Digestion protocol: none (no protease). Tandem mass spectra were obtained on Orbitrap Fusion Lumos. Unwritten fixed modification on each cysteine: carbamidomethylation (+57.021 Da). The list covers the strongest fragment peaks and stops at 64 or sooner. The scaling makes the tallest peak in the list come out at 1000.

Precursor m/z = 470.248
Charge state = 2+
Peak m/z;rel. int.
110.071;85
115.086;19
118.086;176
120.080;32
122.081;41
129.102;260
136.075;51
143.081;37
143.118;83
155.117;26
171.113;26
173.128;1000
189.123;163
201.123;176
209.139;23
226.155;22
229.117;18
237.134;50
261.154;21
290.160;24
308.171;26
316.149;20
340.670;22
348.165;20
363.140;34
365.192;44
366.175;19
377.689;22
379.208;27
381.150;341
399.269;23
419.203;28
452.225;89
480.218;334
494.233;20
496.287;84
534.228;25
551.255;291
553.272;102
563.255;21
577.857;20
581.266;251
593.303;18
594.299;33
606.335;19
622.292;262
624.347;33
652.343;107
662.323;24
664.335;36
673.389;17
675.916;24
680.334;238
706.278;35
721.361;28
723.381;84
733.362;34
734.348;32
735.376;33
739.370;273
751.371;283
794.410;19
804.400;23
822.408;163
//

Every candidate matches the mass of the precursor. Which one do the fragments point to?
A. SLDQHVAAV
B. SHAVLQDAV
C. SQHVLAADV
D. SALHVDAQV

Answer: A

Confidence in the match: 0.99
Matched peaks:
y1	118.086
y2	189.123
y5	496.287
y6	624.347
y7	739.370
b2	201.123
b3	316.149
b5	581.266
b6	680.334
b6++	340.670
b7	751.371
b8	822.408
y2-H2O	171.113
y7-H2O	721.361
b5-H2O	563.255
b6-H2O	662.323
b7-H2O	733.362
b7-NH3	734.348
b8-H2O	804.400
a2	173.128
a5	553.272
a6	652.343
a7	723.381
a8	794.410
internal AA-CO	115.086
internal AA	143.081
internal HV-CO	209.139
internal LD	229.117
internal HV	237.134
internal HVA	308.171
internal QHV	365.192
internal HVAA	379.208
internal DQH	381.150
internal DQHV	480.218
internal LDQH	494.233
Imm-H	110.071